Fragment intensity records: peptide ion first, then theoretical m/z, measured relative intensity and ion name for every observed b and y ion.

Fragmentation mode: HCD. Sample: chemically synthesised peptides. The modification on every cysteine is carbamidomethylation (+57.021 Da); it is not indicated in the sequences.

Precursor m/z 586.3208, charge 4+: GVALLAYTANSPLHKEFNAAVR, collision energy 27
[157.097] 490 b2
[175.119] 35 y1
[228.134] 763 b3
[341.218] 349 b4
[345.224] 24 y3
[416.262] 33 y4
[427.907] 19 y11+++
[454.302] 133 b5
[467.759] 51 y8++
[494.932] 31 y13+++
[518.611] 97 y14+++
[525.340] 74 b6
[530.305] 36 y5
[536.288] 65 y9++
[552.294] 299 y15+++
[592.830] 34 y10++
[606.648] 589 y16+++
[630.327] 541 y17+++
[641.357] 223 y11++
[668.022] 495 y18+++
[677.373] 62 y6
[684.873] 185 y12++
[705.716] 96 y19+++
[723.388] 33 b21+++
[729.395] 160 y20+++
[741.894] 462 y13++
[777.413] 640 y14++
[806.416] 72 y7
[827.937] 999 y15++
[909.468] 602 y16++
[934.510] 21 y8
[944.987] 482 y17++
[1001.529] 142 y18++

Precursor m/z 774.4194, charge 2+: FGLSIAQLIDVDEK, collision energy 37
[147.113] 744 y1
[205.097] 999 b2
[276.155] 660 y2
[318.181] 295 b3
[391.182] 926 y3
[405.213] 277 b4
[490.251] 591 y4
[605.278] 894 y5
[718.362] 665 y6
[831.446] 470 y7
[1030.542] 439 y9
[1230.658] 201 y11

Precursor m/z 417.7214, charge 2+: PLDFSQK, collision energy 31
[147.113] 448 y1
[211.144] 264 b2
[275.171] 118 y2
[326.171] 307 b3
[362.203] 252 y3
[473.239] 89 b4
[509.272] 350 y4
[560.271] 65 b5
[624.299] 999 y5
[737.383] 882 y6

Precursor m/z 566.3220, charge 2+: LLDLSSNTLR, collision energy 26
[175.119] 22 y1
[227.175] 268 b2
[288.203] 13 y2
[339.182] 2 y6++
[342.202] 332 b3
[389.251] 14 y3
[395.725] 11 y7++
[453.238] 9 y8++
[455.286] 37 b4
[503.294] 37 y4
[509.780] 29 y9++
[542.318] 23 b5
[590.326] 159 y5
[629.350] 2 b6
[677.358] 474 y6
[790.442] 204 y7
[844.441] 2 b8
[905.469] 999 y8
[957.525] 1 b9
[1018.553] 93 y9

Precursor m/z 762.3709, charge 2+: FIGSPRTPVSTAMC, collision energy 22
[179.048] 999 y1
[310.089] 953 y2
[381.126] 134 y3
[405.213] 232 b4
[569.206] 155 y5
[607.830] 964 b12++
[632.295] 403 y12++
[673.350] 719 b13++
[866.375] 182 y8
[955.536] 522 b9
[1042.568] 178 b10
[1119.529] 461 y10
[1143.616] 191 b11
[1214.653] 914 b12
[1263.582] 418 y12
[1345.693] 658 b13

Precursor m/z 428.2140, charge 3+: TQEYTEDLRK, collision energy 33
[147.113] 251 y1
[208.653] 342 y3++
[230.114] 606 b2
[266.166] 141 y4++
[303.214] 215 y2
[330.687] 217 y5++
[359.156] 165 b3
[381.211] 596 y6++
[416.298] 999 y3
[462.743] 455 y7++
[527.264] 152 y8++
[531.325] 894 y4
[591.293] 51 y9++
[660.367] 888 y5
[761.415] 943 y6
[924.479] 190 y7

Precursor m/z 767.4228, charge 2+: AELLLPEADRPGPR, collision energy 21
[175.119] 75 y1
[272.172] 97 y2
[314.171] 171 b3
[426.246] 204 y4
[427.255] 293 b4
[497.757] 127 y9++
[540.339] 440 b5
[554.299] 102 y10++
[582.347] 999 y5
[610.841] 100 y11++
[667.383] 702 y12++
[952.499] 367 b9
[994.506] 286 y9
[1108.600] 139 b10

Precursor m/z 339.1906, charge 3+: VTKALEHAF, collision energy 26
[166.086] 224 y1
[201.123] 29 b2
[237.123] 126 y2
[308.658] 10 y5++
[374.182] 195 y3
[390.224] 72 b7++
[408.224] 240 y7++
[425.743] 14 b8++
[458.748] 999 y8++
[503.225] 130 y4
[616.309] 146 y5
[642.382] 23 b6
[687.346] 877 y6
[815.441] 27 y7

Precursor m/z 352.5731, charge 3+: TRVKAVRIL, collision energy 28
[132.102] 55 y1
[243.163] 51 b4++
[245.186] 20 y2
[250.681] 14 y4++
[258.156] 424 b2
[278.682] 207 b5++
[286.200] 36 y5++
[328.216] 28 b6++
[350.247] 30 y6++
[357.224] 201 b3
[399.782] 11 y7++
[401.287] 359 y3
[406.267] 185 b7++
[462.809] 23 b8++
[477.832] 65 y8++
[485.319] 331 b4
[500.355] 702 y4
[556.357] 47 b5
[571.393] 999 y5
[655.425] 5 b6
[699.488] 39 y6
[798.556] 5 y7